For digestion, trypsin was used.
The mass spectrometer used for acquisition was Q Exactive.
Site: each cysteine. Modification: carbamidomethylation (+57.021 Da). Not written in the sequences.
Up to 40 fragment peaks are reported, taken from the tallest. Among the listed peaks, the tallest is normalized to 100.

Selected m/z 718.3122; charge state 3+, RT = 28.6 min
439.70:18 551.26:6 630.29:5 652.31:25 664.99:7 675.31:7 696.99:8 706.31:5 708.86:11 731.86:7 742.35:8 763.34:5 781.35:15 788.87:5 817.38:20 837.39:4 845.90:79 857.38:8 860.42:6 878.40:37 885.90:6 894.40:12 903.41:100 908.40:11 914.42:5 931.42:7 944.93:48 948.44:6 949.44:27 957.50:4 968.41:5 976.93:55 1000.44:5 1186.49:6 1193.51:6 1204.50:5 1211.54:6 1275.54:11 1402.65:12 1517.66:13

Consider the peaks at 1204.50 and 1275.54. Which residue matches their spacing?
Observed difference: 71.04. Matching residue: alanine (A). Residue mass: 71.04.

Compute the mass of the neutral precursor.
First m/z − 1.00728, then × 3: 2151.915 Da.

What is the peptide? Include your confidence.
- AEM(ox)DGGNLREDAPETFDNR: 99%

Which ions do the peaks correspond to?
y16²⁺: 903.41
y15²⁺: 845.90
y17²⁺: 976.93
y17-CH4SO²⁺: 944.93
y7: 878.40
y8: 949.44
y5: 652.31
y14²⁺: 817.38
y7²⁺: 439.70
y6: 781.35
y16-H2O²⁺: 894.40
b12: 1275.54
p-CH4SO³⁺: 696.99
y12²⁺: 731.86
y11²⁺: 675.31
y8-H2O: 931.42
y4: 551.26
y10: 1193.51
b11-H2O: 1186.49
b11: 1204.50
y6-H2O: 763.34
y13²⁺: 788.87
y17-NH3²⁺: 968.41
y15-NH3²⁺: 837.39

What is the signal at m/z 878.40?
m/z 878.40 represents y7, namely the last 7 residues (PETFDNR), charge 1+.

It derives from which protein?
Glutamyl-tRNA(Gln) amidotransferase subunit C, chloroplastic/mitochondrial (GATC, F4JV80), residues 113 to 131.